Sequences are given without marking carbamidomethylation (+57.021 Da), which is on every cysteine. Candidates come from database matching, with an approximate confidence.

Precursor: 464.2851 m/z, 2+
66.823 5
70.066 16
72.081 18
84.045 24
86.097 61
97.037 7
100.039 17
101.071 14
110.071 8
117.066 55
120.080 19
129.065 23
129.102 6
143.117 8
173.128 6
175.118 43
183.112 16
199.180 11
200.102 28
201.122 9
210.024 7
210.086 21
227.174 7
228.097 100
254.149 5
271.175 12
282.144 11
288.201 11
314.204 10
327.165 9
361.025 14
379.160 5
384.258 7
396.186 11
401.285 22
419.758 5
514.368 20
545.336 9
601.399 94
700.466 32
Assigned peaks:
- y1, 175.118
- y2, 288.201
- y3, 401.285
- y4, 514.368
- y5, 601.399
- y6, 700.466
- b1, 100.039
- b2, 228.097
- b3, 327.165
- y2-NH3, 271.175
- y3-NH3, 384.258
- b2-H2O, 210.086
- b4-H2O, 396.186
- a2, 200.102
- int. SL-CO, 173.128
- int. SL-H2O, 183.112
- int. LL-CO, 199.180
- int. SL, 201.122
- int. LL, 227.174
- int. SLL, 314.204
- imm(V), 72.081
- imm(Q-NH3), 84.045
- imm(L/I), 86.097
- imm(Q), 101.071
Rank 1: [+27.9949]-AQVSLLIR (90%)
Cleavages seen: 7 of 7
Source protein: Prohibitin-2 (PHB2, Q99623)
Residues: 158-165
Residues the ladder does not order: none

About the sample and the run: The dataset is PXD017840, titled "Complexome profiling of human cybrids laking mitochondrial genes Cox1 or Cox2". Organism(s): Homo sapiens. Protein digestion was performed with trypsin. Precursors were fragmented using HCD; instrument: Q Exactive.